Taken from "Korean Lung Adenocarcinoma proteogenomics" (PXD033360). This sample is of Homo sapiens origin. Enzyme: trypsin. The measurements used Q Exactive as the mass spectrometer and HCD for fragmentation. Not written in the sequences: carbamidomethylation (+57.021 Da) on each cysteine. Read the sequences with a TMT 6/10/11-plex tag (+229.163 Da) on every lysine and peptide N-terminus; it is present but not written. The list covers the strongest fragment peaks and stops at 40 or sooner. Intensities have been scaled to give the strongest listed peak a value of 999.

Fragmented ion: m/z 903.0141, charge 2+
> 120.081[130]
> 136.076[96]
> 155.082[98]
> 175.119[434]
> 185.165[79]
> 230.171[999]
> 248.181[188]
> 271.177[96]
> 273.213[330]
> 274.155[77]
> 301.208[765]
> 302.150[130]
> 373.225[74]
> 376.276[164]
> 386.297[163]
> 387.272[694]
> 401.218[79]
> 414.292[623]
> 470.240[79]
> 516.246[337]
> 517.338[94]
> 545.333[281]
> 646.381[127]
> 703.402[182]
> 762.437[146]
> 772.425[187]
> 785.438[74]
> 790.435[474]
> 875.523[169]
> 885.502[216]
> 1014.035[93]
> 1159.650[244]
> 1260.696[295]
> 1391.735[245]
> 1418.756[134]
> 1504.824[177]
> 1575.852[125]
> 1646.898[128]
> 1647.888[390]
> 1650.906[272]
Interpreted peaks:
ion	m/z
y1	175.119
y3	387.272
y11	1159.650
y12	1260.696
y13	1391.735
y14	1504.824
b1	301.208
b2	414.292
b3	545.333
b4	646.381
b5	703.402
b6	790.435
b12	1418.756
y2-NH3	271.177
b6-H2O	772.425
b7-H2O	885.502
a1	273.213
a2	386.297
a3	517.338
a6	762.437
PG internal	155.082
PGF internal	302.150
PGFV internal	401.218
PGFVD internal	516.246
F immonium	120.081
tag ion	230.171
Proposed sequence: ALMTGSLPGFVDVIR (almost certain)
Calculated monoisotopic mass: 1804.0120 Da
Error: +0.9 ppm
Protein match: GPI ethanolamine phosphate transferase 2, catalytic subunit (PIGG, Q5H8A4)
Residues: 121-135
Species: Homo sapiens
Neutral mass: 1804.014 Da
Order not fixed by the main ion series: L7-D12, V13-I14